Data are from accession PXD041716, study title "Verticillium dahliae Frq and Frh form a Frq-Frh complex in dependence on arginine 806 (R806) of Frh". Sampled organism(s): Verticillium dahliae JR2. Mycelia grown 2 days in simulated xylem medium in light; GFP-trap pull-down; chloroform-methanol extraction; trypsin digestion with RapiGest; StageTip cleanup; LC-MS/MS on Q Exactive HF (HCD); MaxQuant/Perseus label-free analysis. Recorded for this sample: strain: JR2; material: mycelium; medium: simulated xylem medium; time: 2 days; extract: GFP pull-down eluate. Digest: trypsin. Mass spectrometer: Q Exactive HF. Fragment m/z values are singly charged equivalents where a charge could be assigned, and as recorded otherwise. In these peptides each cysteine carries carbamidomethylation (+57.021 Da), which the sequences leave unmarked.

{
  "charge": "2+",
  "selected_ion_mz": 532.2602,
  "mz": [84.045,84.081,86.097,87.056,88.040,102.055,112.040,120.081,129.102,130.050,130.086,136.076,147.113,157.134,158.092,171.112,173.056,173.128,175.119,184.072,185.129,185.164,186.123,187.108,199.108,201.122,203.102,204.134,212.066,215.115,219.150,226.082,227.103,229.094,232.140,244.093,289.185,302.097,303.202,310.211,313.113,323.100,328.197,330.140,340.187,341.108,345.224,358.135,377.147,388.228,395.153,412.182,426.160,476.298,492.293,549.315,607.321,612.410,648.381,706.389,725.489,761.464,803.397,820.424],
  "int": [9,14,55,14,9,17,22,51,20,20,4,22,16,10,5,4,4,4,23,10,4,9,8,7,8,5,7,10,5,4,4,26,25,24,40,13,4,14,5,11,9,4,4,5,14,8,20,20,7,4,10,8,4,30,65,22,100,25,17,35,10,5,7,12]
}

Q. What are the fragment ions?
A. {"y1": 175.119, "y2": 232.140, "y3": 345.224, "y4": 492.293, "y5": 607.321, "y6": 706.389, "y7": 820.424, "b1": 130.050, "b2": 244.093, "b3": 358.135, "y1-NH3": 158.092, "y2-NH3": 215.115, "y3-NH3": 328.197, "y7-NH3": 803.397, "b2-H2O": 226.082, "b3-NH3": 341.108, "a1": 102.055, "a3": 330.140, "int LG": 171.112, "int NN": 229.094, "immonium L/I": 86.097, "immonium N": 87.056, "immonium D": 88.040, "immonium F": 120.081}

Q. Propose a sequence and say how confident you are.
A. [Acetyl]-SNNVDFLGR
Match probability: 0.99

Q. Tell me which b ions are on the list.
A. b1, b2 and b3.

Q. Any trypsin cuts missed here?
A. The peptide contains none.